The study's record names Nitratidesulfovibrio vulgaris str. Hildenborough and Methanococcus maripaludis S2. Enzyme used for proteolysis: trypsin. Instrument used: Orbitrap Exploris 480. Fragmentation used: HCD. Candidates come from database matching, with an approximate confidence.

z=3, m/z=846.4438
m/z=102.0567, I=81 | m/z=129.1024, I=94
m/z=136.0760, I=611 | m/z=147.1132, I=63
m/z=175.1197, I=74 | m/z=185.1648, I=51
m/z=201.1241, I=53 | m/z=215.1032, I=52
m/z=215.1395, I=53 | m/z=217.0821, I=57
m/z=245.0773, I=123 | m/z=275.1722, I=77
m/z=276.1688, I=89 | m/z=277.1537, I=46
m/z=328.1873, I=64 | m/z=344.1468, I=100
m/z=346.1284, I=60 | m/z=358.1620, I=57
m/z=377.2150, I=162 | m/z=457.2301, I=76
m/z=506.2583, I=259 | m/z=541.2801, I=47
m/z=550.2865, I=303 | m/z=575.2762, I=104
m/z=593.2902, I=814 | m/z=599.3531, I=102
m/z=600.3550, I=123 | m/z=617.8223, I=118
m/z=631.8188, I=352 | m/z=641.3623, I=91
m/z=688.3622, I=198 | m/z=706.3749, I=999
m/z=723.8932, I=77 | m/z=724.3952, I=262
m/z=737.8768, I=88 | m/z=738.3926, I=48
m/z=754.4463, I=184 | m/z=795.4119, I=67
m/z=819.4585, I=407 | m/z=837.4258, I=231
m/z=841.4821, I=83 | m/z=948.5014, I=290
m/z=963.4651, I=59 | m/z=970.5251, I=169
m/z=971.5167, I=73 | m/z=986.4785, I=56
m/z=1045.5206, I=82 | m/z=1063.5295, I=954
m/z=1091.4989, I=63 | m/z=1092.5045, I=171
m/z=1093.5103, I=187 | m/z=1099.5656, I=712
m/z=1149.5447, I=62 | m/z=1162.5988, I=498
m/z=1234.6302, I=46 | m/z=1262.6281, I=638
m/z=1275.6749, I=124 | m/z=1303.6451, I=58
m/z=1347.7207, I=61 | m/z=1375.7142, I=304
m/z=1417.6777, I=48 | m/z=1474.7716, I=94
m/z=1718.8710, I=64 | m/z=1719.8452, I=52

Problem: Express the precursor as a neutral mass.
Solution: The expression (m/z − 1.00728) × 3 evaluates to 2536.310 Da.

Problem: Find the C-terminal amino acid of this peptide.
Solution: That is arginine (R).

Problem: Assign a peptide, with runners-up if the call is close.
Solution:
- ILREEISEEYLVDEIISETTR | 99%

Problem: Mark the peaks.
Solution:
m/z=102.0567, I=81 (imm(E)) | m/z=129.1024, I=94 (none)
m/z=136.0760, I=611 (imm(Y)) | m/z=147.1132, I=63 (none)
m/z=175.1197, I=74 (y1) | m/z=185.1648, I=51 (none)
m/z=201.1241, I=53 (IS internal) | m/z=215.1032, I=52 (VD internal)
m/z=215.1395, I=53 (none) | m/z=217.0821, I=57 (SE internal)
m/z=245.0773, I=123 (DE internal) | m/z=275.1722, I=77 (none)
m/z=276.1688, I=89 (y2) | m/z=277.1537, I=46 (YL internal)
m/z=328.1873, I=64 (LVD internal) | m/z=344.1468, I=100 (VDE internal)
m/z=346.1284, I=60 (SEE internal) | m/z=358.1620, I=57 (DEI internal)
m/z=377.2150, I=162 (y3) | m/z=457.2301, I=76 (LVDE internal)
m/z=506.2583, I=259 (y4) | m/z=541.2801, I=47 (b9-18(2+))
m/z=550.2865, I=303 (b9(2+)) | m/z=575.2762, I=104 (y5-18)
m/z=593.2902, I=814 (y5) | m/z=599.3531, I=102 (none)
m/z=600.3550, I=123 (none) | m/z=617.8223, I=118 (none)
m/z=631.8188, I=352 (b10(2+)) | m/z=641.3623, I=91 (b5)
m/z=688.3622, I=198 (b11(2+)) | m/z=706.3749, I=999 (y6)
m/z=723.8932, I=77 (none) | m/z=724.3952, I=262 (none)
m/z=737.8768, I=88 (none) | m/z=738.3926, I=48 (none)
m/z=754.4463, I=184 (b6) | m/z=795.4119, I=67 (b13(2+))
m/z=819.4585, I=407 (y7) | m/z=837.4258, I=231 (none)
m/z=841.4821, I=83 (b7) | m/z=948.5014, I=290 (y8)
m/z=963.4651, I=59 (none) | m/z=970.5251, I=169 (b8)
m/z=971.5167, I=73 (none) | m/z=986.4785, I=56 (none)
m/z=1045.5206, I=82 (y9-18) | m/z=1063.5295, I=954 (y9)
m/z=1091.4989, I=63 (none) | m/z=1092.5045, I=171 (none)
m/z=1093.5103, I=187 (none) | m/z=1099.5656, I=712 (b9)
m/z=1149.5447, I=62 (none) | m/z=1162.5988, I=498 (y10)
m/z=1234.6302, I=46 (a10) | m/z=1262.6281, I=638 (b10)
m/z=1275.6749, I=124 (y11) | m/z=1303.6451, I=58 (none)
m/z=1347.7207, I=61 (a11) | m/z=1375.7142, I=304 (b11)
m/z=1417.6777, I=48 (none) | m/z=1474.7716, I=94 (b12)
m/z=1718.8710, I=64 (none) | m/z=1719.8452, I=52 (none)

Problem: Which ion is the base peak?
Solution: The peak at m/z 706.3749 is assigned to y6, which represents the last 6 residues (ISETTR), charge 1+.

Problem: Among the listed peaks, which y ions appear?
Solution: y1, y2, y3, y4, y5, y6, y7, y8, y9, y10 and y11.

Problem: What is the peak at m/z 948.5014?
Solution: The ion y8 accounts for m/z 948.5014: the last 8 residues (EIISETTR), charge 1+.